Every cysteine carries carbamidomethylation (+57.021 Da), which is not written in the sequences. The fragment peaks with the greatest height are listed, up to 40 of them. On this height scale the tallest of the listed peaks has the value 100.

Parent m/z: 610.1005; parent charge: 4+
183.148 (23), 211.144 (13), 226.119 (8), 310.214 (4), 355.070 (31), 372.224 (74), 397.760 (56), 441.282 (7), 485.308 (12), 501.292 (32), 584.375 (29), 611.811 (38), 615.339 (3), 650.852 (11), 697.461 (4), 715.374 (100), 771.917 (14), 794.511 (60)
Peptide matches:
  KAVAAIEAGRFDAEITPIVLPQK [very likely]
Formula: C111H185N29O32
Mass error: -0.5 ppm
Intensity explained: 80%
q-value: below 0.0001
Organism: Pseudomonas putida
Neutral mass: 2436.373 Da
Annotated peaks: 372.224 (y3+ +PQK) | 485.308 (y4+ +L) | 584.375 (y5+ +V) | 697.461 (y6+ +I) | 794.511 (y7+ +P) | 397.760 (y7++) | 441.282 (b5+) | 615.339 (b12++) | 650.852 (b13++ +A) | 715.374 (b14++ +E) | 771.917 (b15++ +I) | 183.148 (internal-PI-CO) | 211.144 (internal-PI) | 226.119 (internal-PQ) | 310.214 (internal-PIV)

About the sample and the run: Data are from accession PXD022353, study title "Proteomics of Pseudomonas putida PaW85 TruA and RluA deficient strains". The sample originates from Pseudomonas putida KT2440. Recorded for this sample: strain: PaW85 (KT2440 isogenic); material: whole cells; genotype: wild type; medium: M9 glucose + casamino acids; time: mid-log phase. The digest was prepared with trypsin. Mass spectrometer used: LTQ Orbitrap XL.